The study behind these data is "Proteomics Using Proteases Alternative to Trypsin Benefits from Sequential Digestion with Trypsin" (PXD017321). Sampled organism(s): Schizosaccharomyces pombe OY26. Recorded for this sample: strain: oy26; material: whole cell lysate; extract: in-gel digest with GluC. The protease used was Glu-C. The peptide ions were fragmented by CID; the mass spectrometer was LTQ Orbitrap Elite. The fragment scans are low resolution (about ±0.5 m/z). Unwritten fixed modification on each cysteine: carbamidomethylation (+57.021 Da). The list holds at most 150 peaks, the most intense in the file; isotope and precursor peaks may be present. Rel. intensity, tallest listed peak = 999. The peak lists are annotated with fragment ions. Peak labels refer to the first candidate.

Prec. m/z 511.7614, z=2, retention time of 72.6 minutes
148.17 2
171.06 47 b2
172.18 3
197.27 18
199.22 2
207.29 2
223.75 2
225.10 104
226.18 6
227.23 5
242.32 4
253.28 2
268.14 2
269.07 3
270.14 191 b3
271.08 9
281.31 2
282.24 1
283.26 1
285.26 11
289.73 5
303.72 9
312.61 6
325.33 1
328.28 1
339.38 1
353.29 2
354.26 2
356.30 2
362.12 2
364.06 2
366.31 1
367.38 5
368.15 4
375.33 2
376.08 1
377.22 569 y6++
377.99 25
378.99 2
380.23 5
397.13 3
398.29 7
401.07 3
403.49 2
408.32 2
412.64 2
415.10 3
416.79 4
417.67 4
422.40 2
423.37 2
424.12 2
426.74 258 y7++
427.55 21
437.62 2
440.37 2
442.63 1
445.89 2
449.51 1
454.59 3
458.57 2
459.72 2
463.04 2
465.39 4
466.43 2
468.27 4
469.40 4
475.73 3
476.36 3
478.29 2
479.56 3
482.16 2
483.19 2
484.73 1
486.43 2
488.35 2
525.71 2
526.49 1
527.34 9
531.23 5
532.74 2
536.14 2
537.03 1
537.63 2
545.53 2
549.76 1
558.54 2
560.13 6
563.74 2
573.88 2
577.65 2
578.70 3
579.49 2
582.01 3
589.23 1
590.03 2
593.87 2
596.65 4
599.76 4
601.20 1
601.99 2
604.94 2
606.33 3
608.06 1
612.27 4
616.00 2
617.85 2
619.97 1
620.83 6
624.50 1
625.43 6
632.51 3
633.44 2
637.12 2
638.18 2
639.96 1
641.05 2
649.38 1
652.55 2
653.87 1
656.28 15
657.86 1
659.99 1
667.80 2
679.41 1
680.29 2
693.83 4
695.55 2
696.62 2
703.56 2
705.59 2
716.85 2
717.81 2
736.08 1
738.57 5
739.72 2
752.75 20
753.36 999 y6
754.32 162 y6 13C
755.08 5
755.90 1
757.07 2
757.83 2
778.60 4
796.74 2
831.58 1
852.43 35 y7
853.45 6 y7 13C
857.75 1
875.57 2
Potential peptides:
1. GLVPEEIHE 0.99
Modified residues: none
Molecular formula: C45H71N11O16
Theoretical neutral mass: 1021.5080 Da
Precursor mass error: +0.2 ppm
Intensity explained: 80%
Cleavages seen: 2 of 8
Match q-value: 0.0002
Protein: NADP-specific glutamate dehydrogenase (gdh1, P78804)
Protein positions: 263-271
Taxon: Schizosaccharomyces pombe